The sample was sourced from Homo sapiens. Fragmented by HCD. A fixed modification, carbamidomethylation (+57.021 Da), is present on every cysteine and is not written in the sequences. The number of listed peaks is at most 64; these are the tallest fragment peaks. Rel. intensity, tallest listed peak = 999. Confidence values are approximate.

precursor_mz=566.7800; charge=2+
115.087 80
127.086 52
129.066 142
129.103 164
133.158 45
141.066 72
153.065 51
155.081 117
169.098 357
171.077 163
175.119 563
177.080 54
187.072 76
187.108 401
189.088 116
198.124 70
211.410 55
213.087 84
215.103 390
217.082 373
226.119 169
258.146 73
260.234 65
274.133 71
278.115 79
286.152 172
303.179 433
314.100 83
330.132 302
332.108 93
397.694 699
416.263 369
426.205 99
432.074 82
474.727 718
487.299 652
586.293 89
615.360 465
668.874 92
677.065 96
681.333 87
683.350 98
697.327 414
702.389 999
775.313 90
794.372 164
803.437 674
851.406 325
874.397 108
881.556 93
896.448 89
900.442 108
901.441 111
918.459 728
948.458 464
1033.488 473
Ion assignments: y1 175.119 | y2 303.179 | y3 416.263 | y4 487.299 | y5 615.360 | y6 702.389 | y7 803.437 | y8 918.459 | y9 1033.488 | b2 215.103 | b3 330.132 | y2-NH3 286.152 | y8-H2O 900.442 | y8-NH3 901.441 | a2 187.108 | internal TS-H2O 171.077 | internal TS 189.088 | internal DT 217.082 | internal DDT-H2O 314.100 | internal DDT 332.108
Proposed sequence: VDDTSQAIQR
Estimated confidence: 90%
Modifications: none; Elemental formula: C45H77N15O19; Theoretical neutral mass: 1131.5520 Da; Bond coverage: 9 of 9; Measured neutral mass: 1131.545 Da; Residues whose order the peaks leave open: none